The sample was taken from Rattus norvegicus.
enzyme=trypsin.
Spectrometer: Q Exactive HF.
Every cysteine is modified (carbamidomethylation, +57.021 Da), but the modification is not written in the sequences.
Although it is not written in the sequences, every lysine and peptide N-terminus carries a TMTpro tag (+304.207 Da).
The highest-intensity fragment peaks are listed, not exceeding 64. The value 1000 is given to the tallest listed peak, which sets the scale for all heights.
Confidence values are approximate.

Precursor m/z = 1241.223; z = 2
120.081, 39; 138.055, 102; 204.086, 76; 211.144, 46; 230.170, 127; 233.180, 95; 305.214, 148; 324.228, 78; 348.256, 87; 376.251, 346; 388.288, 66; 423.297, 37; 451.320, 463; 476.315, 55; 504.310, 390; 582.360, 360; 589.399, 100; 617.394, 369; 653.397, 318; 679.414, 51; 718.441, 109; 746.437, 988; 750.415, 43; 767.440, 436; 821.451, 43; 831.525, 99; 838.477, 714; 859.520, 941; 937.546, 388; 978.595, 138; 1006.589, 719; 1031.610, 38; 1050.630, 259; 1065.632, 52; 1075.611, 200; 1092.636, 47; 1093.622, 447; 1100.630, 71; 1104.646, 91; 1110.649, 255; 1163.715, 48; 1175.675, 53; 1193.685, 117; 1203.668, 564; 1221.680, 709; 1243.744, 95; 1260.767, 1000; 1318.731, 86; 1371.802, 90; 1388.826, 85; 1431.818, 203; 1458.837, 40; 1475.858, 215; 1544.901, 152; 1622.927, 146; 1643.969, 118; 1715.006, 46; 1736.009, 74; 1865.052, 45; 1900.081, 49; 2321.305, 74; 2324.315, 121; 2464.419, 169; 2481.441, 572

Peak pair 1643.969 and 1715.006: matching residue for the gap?
The separation is 71.037, consistent with alanine (A) at residue mass 71.037.

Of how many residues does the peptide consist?
A total of 17 residues.

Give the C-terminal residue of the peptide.
Residue: lysine (K).

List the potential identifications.
AQLELFSQPLLVANAMK, probability 99%

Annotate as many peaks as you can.
immonium F (120.081) | int(PL) (211.144) | intact tag (305.214) | int(PLL) (324.228) | a1 (348.256) | b1 (376.251) | int(PLLV) (423.297) | y1 (451.320) | a2 (476.315) | b2 (504.310) | y2 (582.360) | a3 (589.399) | b3 (617.394) | y3 (653.397) | a4 (718.441) | b4 (746.437) | y4-NH3 (750.415) | y4 (767.440) | y5-NH3 (821.451) | a5 (831.525) | y5 (838.477) | b5 (859.520) | y6 (937.546) | a6 (978.595) | b6 (1006.589) | y7 (1050.630) | a7 (1065.632) | b7-H2O (1075.611) | b7 (1093.622) | y8 (1163.715) | a8 (1193.685) | b8-H2O (1203.668) | b8 (1221.680) | y9-NH3 (1243.744) | y9 (1260.767) | b9 (1318.731) | y10-NH3 (1371.802) | y10 (1388.826) | b10 (1431.818) | y11-NH3 (1458.837) | y11 (1475.858) | b11 (1544.901) | y12 (1622.927) | b12 (1643.969) | b13 (1715.006) | y13 (1736.009) | y14 (1865.052) | b15 (1900.081) | precursor (2481.441)

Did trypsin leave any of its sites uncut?
No missed sites.

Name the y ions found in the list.
y1, y2, y3, y4, y5, y6, y7, y8, y9, y10, y11, y12, y13 and y14.